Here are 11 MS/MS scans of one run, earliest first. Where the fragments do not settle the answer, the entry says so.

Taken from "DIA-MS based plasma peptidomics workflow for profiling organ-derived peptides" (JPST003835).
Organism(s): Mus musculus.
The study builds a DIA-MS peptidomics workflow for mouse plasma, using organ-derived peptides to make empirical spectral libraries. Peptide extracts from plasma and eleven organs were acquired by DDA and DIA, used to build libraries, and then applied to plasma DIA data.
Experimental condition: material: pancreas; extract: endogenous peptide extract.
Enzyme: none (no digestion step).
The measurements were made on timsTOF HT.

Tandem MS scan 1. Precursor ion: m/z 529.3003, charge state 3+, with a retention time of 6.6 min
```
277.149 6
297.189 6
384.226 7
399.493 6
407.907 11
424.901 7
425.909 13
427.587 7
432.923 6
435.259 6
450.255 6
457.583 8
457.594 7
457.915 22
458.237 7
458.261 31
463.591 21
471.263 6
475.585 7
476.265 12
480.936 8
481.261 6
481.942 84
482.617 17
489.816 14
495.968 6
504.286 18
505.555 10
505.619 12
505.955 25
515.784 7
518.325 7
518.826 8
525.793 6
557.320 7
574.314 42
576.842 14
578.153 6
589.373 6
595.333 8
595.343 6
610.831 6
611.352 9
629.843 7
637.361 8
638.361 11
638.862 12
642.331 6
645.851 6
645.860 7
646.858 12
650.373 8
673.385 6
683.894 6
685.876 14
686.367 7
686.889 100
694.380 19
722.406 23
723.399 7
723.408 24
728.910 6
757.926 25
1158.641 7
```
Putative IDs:
* AAAPKPRKGSKVGDFG 90%
Species: Mus musculus | Precursor neutral mass: 1584.879 Da
Assignments:
297.19 → int. APK
458.26 → y13^3
481.94 → y14^3
505.62 → y15^3
525.79 → y10^2
574.31 → y11^2
629.84 → y12-NH3^2
638.36 → y12^2
638.86 → y12^2 iso1
673.39 → b14-H2O^2
686.89 → y13^2
722.41 → y14^2
757.93 → y15^2

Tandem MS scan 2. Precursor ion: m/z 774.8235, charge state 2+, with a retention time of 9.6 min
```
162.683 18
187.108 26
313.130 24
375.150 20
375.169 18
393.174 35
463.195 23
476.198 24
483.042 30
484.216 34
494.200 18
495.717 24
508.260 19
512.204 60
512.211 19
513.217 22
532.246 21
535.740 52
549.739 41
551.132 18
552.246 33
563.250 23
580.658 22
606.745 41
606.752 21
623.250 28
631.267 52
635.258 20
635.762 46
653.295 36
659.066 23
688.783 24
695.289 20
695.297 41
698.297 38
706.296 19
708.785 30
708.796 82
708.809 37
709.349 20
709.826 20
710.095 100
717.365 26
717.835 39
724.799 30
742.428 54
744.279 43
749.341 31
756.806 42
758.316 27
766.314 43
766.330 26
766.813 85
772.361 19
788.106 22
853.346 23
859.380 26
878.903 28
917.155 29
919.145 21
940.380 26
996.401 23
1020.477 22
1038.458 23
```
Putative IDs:
* TADSHPSYHTDGFN 99%
Species: Mus musculus | Precursor neutral mass: 1547.632 Da
Assignments:
375.15 → b4
484.22 → a5
494.20 → b5-H2O
512.21 → b5
606.75 → b11^2
631.27 → y11^2
635.26 → b12^2
688.78 → y12^2
708.80 → b13^2
766.31 → parent-NH3^2
853.35 → y7
940.38 → y8
996.40 → b9

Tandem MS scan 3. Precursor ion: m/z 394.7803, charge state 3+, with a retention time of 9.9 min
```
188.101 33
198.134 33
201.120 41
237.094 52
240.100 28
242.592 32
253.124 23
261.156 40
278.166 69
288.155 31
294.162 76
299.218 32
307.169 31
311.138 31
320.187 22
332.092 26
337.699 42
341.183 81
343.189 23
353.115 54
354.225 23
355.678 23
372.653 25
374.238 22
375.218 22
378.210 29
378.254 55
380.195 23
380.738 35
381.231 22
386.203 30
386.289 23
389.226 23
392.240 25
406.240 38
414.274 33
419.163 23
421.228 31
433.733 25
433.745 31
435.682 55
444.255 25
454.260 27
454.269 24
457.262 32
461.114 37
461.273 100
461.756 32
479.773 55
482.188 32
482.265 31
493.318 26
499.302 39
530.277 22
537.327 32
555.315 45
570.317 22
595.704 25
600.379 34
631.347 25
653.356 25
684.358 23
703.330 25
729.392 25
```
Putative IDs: not identified
Precursor neutral mass: 1181.319 Da

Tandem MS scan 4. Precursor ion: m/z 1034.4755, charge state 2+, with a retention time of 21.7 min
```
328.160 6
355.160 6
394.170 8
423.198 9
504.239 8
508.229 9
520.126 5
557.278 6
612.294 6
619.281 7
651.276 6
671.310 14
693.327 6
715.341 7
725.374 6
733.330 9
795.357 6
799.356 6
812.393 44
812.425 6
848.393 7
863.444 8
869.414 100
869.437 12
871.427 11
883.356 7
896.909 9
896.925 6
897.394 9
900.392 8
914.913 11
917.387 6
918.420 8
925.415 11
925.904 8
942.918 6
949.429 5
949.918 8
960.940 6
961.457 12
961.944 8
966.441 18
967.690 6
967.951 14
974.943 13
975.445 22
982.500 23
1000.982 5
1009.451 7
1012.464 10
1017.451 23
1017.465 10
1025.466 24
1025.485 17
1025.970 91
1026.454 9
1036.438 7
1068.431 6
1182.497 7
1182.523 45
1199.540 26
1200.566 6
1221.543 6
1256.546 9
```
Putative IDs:
* QNGKDQNDWIGPPNNNGVT 99%
Precursor neutral mass: 2066.936 Da
Assignments:
423.20 → int. PPNN
504.24 → y5
671.31 → b6
715.34 → y7
795.36 → y8-NH3
812.39 → y8
869.41 → y9
883.36 → b8-NH3
896.91 → b16^2
900.39 → b8
925.42 → b17^2
961.46 → y18-H2O^2
961.94 → y18-NH3^2
966.44 → b18-NH3^2
974.94 → b18^2
975.45 → b18^2 iso1
982.50 → y10
1025.47 → parent-H2O^2
1025.97 → parent-NH3^2
1068.43 → b9-H2O
1182.52 → b10-NH3
1199.54 → b10
1256.55 → b11

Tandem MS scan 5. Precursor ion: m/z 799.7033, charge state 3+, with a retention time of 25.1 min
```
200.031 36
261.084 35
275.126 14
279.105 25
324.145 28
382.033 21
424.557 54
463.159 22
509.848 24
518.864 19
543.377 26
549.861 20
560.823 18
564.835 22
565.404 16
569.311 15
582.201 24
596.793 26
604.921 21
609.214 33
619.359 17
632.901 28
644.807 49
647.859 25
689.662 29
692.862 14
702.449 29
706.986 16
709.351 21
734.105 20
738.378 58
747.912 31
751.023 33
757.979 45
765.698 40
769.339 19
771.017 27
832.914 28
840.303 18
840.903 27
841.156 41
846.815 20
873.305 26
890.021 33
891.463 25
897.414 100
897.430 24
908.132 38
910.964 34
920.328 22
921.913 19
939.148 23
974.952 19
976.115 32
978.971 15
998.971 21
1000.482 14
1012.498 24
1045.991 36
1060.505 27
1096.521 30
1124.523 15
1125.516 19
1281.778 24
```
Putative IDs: unidentified
Precursor neutral mass: 2396.088 Da

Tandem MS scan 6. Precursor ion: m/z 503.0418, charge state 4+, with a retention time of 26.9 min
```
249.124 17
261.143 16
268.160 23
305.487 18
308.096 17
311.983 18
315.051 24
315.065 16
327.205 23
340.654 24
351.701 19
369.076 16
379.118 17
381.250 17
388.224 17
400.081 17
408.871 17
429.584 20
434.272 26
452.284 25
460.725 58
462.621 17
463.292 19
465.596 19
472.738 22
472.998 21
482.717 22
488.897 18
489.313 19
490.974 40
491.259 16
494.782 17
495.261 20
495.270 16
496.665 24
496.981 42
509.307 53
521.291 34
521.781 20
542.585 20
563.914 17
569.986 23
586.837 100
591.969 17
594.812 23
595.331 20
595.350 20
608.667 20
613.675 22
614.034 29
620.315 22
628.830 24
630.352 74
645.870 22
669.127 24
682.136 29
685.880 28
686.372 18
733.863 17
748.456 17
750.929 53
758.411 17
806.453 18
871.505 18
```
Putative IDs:
* LGPIQLQSPSKEKRSLDL 90%
Species: Mus musculus | Precursor neutral mass: 2008.138 Da
Assignments:
268.16 → b3
381.25 → b4
452.28 → int. PIQL
509.31 → b5
586.84 → y10^2
613.68 → y16^3
630.35 → y11^2
685.88 → y12-NH3^2
750.93 → y13^2
806.45 → y14-NH3^2
871.51 → y15^2

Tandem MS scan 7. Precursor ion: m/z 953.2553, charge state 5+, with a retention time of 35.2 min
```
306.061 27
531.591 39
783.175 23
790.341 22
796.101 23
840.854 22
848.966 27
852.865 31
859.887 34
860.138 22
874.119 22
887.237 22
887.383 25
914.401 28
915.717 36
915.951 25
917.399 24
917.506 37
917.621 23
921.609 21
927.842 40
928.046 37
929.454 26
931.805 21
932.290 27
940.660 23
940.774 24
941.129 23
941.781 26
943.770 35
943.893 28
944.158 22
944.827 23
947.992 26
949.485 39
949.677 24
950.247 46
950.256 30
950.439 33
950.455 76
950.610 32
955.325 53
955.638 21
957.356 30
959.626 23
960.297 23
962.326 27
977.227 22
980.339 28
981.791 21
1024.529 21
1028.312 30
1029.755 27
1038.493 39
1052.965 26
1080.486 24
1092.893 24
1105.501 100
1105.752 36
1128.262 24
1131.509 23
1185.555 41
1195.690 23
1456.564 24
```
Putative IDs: unassigned
Precursor neutral mass: 4761.240 Da

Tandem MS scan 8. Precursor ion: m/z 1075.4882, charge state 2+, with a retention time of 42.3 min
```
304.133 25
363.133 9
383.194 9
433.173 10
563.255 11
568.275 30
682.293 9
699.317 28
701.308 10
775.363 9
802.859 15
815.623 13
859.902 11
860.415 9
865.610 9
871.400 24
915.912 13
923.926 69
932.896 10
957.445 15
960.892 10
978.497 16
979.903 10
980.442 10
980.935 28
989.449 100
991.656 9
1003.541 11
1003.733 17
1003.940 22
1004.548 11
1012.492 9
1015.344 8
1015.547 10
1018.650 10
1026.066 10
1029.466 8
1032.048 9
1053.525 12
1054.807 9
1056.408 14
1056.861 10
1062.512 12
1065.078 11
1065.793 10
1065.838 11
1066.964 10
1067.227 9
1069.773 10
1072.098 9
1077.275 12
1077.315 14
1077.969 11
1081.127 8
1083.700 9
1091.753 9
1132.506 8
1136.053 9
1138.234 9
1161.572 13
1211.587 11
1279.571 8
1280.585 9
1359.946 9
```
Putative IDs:
* M(ox)SQTVGHLDFFPNGGIEMPG 90%
Species: Mus musculus | Precursor neutral mass: 2148.962 Da
Assignments:
304.13 → y3
363.13 → b3
433.17 → y4
563.26 → b5
568.28 → int. PNGGIE
802.86 → b15^2
871.40 → y9
923.93 → b17^2
980.44 → b18-H2O^2
980.94 → b18-NH3^2
989.45 → b18^2
1029.47 → b19-NH3^2
1066.96 → parent-NH3^2
1132.51 → b10
1279.57 → b11
1280.59 → y12

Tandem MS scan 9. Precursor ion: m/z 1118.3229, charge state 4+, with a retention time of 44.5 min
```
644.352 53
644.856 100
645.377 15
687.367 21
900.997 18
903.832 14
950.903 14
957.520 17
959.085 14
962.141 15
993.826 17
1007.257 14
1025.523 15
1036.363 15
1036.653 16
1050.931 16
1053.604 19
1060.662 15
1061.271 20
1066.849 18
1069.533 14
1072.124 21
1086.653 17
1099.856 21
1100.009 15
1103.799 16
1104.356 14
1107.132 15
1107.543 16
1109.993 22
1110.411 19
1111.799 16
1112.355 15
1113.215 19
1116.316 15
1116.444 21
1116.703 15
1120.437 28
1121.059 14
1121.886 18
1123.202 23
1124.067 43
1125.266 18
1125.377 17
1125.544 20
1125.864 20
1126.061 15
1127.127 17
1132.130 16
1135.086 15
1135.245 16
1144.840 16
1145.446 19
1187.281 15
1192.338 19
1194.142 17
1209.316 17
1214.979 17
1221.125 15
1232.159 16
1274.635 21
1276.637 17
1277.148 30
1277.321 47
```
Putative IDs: unidentified
Precursor neutral mass: 4469.262 Da

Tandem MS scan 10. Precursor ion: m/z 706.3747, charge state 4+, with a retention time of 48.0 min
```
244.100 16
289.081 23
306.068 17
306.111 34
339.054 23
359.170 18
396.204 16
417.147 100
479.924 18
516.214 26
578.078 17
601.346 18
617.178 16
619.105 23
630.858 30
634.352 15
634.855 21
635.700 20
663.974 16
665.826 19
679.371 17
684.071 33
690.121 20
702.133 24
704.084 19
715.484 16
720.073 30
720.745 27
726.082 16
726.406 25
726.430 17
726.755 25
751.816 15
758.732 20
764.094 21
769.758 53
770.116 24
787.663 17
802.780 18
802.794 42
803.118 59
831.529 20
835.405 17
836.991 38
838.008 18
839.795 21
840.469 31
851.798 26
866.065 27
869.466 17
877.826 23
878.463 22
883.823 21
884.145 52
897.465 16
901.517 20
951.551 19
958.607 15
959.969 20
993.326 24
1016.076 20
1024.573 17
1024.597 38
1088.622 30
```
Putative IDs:
* (ac)-MDQVMQFVEPSRQFVKDSIRLVK 90%
Species: Mus musculus | Precursor neutral mass: 2821.470 Da
Assignments:
289.08 → b2
417.15 → b3
516.21 → b4
601.35 → y15^3
634.35 → y21^4
715.48 → y6
726.08 → y18^3
769.76 → y19^3
802.78 → y20^3
836.99 → y14^2
883.82 → y22^3
901.52 → y15^2
958.61 → y8
1016.08 → y17-NH3^2
1024.60 → y17^2
1088.62 → y18^2

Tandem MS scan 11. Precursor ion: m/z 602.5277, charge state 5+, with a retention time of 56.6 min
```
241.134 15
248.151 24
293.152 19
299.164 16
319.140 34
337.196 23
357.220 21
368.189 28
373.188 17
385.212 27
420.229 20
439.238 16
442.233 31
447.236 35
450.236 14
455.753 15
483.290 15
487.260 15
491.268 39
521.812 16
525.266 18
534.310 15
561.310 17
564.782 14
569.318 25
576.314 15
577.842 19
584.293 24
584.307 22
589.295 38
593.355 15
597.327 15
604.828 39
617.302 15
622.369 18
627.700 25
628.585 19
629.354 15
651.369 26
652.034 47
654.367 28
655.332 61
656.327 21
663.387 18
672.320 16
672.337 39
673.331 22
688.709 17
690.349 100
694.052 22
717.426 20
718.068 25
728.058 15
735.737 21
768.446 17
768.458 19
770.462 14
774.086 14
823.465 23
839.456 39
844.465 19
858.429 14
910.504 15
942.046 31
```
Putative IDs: not identified
Precursor neutral mass: 3007.602 Da